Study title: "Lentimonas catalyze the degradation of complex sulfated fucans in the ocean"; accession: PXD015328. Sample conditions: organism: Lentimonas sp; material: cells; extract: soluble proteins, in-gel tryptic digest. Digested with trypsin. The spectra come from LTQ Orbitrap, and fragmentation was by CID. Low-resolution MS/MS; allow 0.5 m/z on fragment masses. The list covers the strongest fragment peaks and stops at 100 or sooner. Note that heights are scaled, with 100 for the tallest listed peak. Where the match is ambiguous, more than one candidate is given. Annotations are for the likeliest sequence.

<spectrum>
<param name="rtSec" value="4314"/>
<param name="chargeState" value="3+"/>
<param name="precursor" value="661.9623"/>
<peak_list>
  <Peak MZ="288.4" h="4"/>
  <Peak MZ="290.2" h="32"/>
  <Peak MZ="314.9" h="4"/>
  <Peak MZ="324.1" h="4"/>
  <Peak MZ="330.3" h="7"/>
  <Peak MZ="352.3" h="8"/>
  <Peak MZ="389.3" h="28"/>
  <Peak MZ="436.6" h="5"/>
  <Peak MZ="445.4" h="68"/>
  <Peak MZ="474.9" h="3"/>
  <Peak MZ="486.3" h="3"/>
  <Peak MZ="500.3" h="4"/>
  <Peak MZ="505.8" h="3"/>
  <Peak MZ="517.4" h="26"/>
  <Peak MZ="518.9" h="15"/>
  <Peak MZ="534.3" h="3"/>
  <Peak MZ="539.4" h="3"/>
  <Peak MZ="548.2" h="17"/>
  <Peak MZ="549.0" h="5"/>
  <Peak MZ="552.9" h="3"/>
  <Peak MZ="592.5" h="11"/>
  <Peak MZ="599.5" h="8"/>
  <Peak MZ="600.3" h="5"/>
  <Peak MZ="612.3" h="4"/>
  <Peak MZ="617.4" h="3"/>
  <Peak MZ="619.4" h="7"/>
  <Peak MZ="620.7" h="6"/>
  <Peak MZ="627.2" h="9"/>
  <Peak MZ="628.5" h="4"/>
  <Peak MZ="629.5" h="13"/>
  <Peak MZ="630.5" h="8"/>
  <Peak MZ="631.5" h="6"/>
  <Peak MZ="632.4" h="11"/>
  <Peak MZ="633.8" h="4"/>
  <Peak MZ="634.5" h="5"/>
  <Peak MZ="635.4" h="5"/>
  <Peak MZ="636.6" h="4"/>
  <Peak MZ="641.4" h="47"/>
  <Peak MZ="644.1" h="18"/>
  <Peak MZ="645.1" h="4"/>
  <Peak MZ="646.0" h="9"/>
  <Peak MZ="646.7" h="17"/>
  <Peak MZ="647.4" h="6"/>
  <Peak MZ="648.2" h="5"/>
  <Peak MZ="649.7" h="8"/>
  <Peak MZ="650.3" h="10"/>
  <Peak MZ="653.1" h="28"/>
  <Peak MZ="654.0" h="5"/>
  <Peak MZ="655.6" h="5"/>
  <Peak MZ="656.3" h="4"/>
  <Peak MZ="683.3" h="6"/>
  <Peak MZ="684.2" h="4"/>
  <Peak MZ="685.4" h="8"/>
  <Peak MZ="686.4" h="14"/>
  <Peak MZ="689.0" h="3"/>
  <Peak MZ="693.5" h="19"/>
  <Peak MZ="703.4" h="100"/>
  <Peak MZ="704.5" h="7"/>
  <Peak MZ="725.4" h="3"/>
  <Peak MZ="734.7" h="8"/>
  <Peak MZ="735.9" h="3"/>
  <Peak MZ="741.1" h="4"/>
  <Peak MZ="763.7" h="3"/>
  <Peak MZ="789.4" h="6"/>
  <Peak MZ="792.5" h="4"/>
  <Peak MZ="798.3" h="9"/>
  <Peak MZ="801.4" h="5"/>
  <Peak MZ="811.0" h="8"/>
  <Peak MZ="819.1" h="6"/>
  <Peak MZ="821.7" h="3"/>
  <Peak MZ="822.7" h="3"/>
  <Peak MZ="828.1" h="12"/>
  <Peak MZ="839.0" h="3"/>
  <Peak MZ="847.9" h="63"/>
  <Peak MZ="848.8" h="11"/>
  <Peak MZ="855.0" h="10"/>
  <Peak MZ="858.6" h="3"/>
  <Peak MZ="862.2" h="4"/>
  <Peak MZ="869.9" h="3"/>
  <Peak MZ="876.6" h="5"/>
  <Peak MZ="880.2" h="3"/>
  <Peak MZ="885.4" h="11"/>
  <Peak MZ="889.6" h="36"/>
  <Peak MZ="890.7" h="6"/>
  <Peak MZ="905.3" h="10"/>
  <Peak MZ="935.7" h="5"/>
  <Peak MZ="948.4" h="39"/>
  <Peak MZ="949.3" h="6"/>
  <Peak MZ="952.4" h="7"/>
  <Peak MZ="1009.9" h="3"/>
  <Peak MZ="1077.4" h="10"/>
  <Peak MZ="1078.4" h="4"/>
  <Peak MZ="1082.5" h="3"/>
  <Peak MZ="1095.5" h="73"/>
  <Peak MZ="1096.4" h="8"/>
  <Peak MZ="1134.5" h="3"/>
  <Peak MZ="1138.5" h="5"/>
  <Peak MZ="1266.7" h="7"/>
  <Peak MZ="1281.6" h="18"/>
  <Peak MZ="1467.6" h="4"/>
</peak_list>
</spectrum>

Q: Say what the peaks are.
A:
y2	290.2
b3	330.3
y6(2+)	352.3
y3	389.3
y7(2+)	445.4
b9(2+)	474.9
y4	517.4
y8(2+)	518.9
b10(2+)	548.2
y9(2+)	592.5
b6	599.5
y5-H2O	628.5
b11-H2O(2+)	632.4
b11(2+)	641.4
y6-H2O	685.4
b7	686.4
y11(2+)	693.5
y6	703.4
y6 13C	704.5
b14(2+)	798.3
b8	801.4
y14(2+)	828.1
b15(2+)	847.9
y15(2+)	885.4
y7	889.6
y7 13C	890.7
b16(2+)	905.3
b9	948.4
b9 13C	949.3
b10	1095.5
b10 13C	1096.4
b11	1281.6
b13	1467.6

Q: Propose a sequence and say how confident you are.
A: ITDPGDSDFFWGEQVDR - 0.99

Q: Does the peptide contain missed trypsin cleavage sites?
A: Count: 0.